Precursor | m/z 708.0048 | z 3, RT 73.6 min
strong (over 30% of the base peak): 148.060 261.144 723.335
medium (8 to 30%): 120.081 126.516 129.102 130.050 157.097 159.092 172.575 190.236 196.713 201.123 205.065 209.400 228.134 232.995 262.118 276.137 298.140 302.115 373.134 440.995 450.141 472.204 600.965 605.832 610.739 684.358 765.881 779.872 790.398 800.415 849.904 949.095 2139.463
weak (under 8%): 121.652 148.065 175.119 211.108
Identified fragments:
  129.102 a2
  130.050 y1-18
  148.060 y1
  157.097 b2
  205.065 internal-M(ox)G
  261.144 y2
  373.134 internal-GGEE
  472.204 b5
  684.358 b7
  723.335 b13(2+)
  779.872 b14(2+)
ID: VGGEEVLVM(ox)REDDIM(ox)GVIE (90%)
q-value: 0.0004 | Source protein: Co-chaperonin GroES (groES, A0A2K8UEV6) | Residues the ladder does not order: V1-G2, G3-E5, V6-L7, V8-D13, M15-V17

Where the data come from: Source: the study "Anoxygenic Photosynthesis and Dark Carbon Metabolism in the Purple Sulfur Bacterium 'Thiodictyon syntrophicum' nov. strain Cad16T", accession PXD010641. The material is from Candidatus Thiodictyon syntrophicum str. Cad16. Sample conditions: strain: Cad16T; genome: GCA_002813775.1; material: cells from in situ dialysis bag culture; medium: autotrophic Pfennig's medium II; setting: Lake Cadagno chemocline, in situ. Proteins were subjected to digestion with trypsin. The instrument was Q Exactive, and the fragmentation method was HCD.